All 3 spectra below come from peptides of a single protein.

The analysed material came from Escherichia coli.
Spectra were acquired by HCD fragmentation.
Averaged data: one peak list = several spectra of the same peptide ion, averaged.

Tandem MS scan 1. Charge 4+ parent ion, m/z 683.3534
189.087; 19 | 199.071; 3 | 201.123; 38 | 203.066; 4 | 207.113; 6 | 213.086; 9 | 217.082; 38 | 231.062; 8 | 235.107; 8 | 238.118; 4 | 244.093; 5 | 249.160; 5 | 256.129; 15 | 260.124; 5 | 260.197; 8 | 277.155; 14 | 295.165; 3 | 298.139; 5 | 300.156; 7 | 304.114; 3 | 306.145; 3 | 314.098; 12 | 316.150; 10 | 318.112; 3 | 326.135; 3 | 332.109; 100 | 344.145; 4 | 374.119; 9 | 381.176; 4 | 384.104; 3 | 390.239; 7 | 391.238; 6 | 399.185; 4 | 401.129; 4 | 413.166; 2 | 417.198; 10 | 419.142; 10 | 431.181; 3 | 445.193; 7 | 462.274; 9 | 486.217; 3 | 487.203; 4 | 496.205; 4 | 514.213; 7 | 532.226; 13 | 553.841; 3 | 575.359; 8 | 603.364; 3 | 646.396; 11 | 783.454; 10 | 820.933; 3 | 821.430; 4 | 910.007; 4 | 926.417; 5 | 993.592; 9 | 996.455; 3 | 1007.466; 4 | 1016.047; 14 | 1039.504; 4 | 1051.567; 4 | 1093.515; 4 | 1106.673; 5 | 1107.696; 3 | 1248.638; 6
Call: TDDLSPAPDAWSRPDIPLHALAMLK
Match confidence: firm, 99%
Also possible: none in contention
Fragment matches: 260.197 y2 +LK, 391.238 y3 +M, 462.274 y4 +A, 575.359 y5 +L, 646.396 y6 +A, 783.454 y7 +H, 993.592 y9 +PL, 1106.673 y10 +I, 553.841 y10++, 910.007 y16++, 1016.047 y18++ +PD, 1051.567 y19++ +A, 217.082 b2 +TD, 332.109 b3 +D, 445.193 b4 +L, 532.226 b5 +S, 199.071 b2-H2O, 314.098 b3-H2O, 514.213 b5-H2O, 189.087 a2, 304.114 a3, 417.198 a4, 201.123 LS internal, 203.066 DD-CO internal, 213.086 PD internal, 231.062 DD internal, 238.118 SPA-H2O internal, 256.129 SPA internal, 298.139 DLS-H2O internal, 316.150 DLS internal, 344.145 DDL internal, 381.176 PAPD internal, 431.181 DDLS internal, 603.364 PLHALA internal

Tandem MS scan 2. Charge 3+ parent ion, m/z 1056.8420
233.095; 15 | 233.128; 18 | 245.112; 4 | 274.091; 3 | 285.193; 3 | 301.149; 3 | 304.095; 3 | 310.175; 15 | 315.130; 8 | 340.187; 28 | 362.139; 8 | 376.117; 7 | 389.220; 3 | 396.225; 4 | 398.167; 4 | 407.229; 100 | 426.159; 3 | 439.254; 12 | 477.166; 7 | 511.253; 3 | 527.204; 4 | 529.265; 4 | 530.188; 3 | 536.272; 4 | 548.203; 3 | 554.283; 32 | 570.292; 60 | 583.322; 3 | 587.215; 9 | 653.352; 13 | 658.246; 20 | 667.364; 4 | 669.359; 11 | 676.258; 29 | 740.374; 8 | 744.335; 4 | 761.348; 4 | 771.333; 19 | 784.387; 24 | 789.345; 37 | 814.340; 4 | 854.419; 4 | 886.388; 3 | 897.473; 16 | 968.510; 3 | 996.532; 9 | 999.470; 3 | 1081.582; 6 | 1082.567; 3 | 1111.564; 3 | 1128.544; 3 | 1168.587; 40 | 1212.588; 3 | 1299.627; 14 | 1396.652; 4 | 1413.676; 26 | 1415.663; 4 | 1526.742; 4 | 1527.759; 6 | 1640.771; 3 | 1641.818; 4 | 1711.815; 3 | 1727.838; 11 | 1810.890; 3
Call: TMEDAGALPIEVDVSNLNMGDVIDVYPYK
Match confidence: firm, 99%
Also possible: none in contention
Fragment matches: 310.175 y2 +YK, 407.229 y3 +P, 570.292 y4 +Y, 669.359 y5 +V, 784.387 y6 +D, 897.473 y7 +I, 996.532 y8 +V, 1111.564 y9 +D, 1168.587 y10 +G, 1299.627 y11 +M, 1413.676 y12 +N, 1526.742 y13 +L, 1727.838 y15 +SN, 233.095 b2 +TM, 362.139 b3 +E, 477.166 b4 +D, 548.203 b5 +A, 676.258 b7 +GA, 789.345 b8 +L, 886.388 b9 +P, 999.470 b10 +I, 389.220 y3-H2O, 1396.652 y12-NH3, 530.188 b5-H2O, 587.215 b6-H2O, 658.246 b7-H2O, 771.333 b8-H2O, 761.348 a8, 301.149 VSN internal, 304.095 MGD internal, 315.130 DAGA internal, 340.187 PIE internal, 376.117 MED internal, 439.254 PIEV internal, 554.283 PIEVD internal, 653.352 PIEVDV internal, 1527.759 y13 iso1

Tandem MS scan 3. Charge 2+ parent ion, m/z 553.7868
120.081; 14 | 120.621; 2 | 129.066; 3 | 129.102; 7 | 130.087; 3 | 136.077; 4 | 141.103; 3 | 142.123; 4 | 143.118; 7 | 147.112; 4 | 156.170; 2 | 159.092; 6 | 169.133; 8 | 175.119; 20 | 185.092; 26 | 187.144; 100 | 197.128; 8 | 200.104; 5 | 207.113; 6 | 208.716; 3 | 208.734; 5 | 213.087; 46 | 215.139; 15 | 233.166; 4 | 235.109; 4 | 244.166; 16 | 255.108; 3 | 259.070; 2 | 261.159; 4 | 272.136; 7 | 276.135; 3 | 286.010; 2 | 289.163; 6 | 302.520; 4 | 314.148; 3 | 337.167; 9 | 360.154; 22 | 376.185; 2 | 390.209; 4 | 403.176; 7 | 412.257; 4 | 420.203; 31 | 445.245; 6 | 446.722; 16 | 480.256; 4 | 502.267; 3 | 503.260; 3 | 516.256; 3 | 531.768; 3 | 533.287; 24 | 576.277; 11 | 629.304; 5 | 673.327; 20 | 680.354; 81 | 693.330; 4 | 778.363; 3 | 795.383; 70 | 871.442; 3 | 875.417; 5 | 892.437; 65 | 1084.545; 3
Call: TLPDFIMNR
Match confidence: firm, 99%
Also possible: none in contention
Fragment matches: 175.119 y1 +R, 289.163 y2 +N, 420.203 y3 +M, 533.287 y4 +I, 680.354 y5 +F, 795.383 y6 +D, 892.437 y7 +P, 446.722 y7++, 503.260 y8++ +L, 215.139 b2 +TL, 272.136 y2-NH3, 403.176 y3-NH3, 516.256 y4-NH3, 778.363 y6-NH3, 875.417 y7-NH3, 197.128 b2-H2O, 187.144 a2, 185.092 PD-CO internal, 213.087 PD internal, 233.166 FI-CO internal, 261.159 FI internal, 360.154 PDF internal, 376.185 DFI internal, 120.081 immonium F

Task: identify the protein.
Aconitate hydratase B (acnB, P36683).

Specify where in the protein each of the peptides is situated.
TDDLSPAPDAWSRPDIPLHALAMLK (179-203), TMEDAGALPIEVDVSNLNMGDVIDVYPYK (285-313), TLPDFIMNR (459-467).

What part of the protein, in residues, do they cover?
The sequence coverage is 63 of 865 residues, equal to 7%.